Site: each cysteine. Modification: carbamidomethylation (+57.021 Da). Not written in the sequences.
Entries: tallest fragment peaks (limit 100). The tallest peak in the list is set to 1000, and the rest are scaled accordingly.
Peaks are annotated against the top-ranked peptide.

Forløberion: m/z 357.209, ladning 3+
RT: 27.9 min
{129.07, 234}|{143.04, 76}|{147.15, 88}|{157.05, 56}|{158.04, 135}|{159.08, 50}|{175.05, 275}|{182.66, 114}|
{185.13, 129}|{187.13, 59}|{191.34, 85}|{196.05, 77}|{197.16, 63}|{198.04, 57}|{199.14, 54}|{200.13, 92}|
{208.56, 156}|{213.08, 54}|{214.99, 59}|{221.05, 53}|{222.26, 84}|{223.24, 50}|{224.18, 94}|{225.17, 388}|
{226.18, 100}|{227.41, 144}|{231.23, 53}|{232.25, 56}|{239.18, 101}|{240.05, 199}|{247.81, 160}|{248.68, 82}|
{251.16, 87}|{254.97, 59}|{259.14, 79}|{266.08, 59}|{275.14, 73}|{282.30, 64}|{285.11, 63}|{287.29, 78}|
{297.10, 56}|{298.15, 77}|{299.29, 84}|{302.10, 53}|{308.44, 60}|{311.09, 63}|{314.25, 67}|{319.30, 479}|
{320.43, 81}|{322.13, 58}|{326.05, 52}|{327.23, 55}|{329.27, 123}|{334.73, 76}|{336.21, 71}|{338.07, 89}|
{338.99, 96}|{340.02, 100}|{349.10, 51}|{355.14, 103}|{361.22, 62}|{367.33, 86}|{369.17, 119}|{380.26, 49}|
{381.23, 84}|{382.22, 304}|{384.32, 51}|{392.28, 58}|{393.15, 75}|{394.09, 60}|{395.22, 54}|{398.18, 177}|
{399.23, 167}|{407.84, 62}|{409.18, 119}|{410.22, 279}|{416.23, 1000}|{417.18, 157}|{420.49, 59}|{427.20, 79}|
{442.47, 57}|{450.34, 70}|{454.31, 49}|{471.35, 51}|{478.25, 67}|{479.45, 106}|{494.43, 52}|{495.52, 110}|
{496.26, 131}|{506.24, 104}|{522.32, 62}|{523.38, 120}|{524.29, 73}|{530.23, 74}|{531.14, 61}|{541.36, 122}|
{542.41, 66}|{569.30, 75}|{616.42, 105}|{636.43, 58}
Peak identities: 175.05 (y(1)), 319.30 (y(3)), 416.23 (y(4)), 530.23 (y(5)), 129.07 (b(2) 2+), 314.25 (b(3)), 427.20 (b(4)), 239.18 (b(2)-H2O), 417.18 (y(4) isotope)
First choice: QKGLINPSGR - near certain, 99%
Mods: none
Share of listed intensity explained: 23%
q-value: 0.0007
Source protein: Large ribosomal subunit protein uL15c (RPL15, P25873)
Residues: 184-193
Taxon: Arabidopsis thaliana
Observed mass: 1068.605 Da

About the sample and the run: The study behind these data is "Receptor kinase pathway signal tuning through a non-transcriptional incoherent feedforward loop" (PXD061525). The sample was prepared from Arabidopsis thaliana. Anti-GFP immunoprecipitation of MAKR5-GFP, SDS-PAGE, in-gel trypsin digestion (5 lane slices for shotgun, or MAKR5 band for phospho analysis); nano-LC C18 on an Orbitrap Fusion, DDA top speed, HCD, ion-trap MS2. Recorded for this sample: treatment: CLE45 peptide; material: roots; dose: 20 nM; time: 3 h treatment; extract: anti-GFP immunoprecipitate, gel lane 15-250 kDa. Digested with trypsin. What were the spectra measured on? Orbitrap Fusion. The fragment scans are low resolution (about ±0.5 m/z).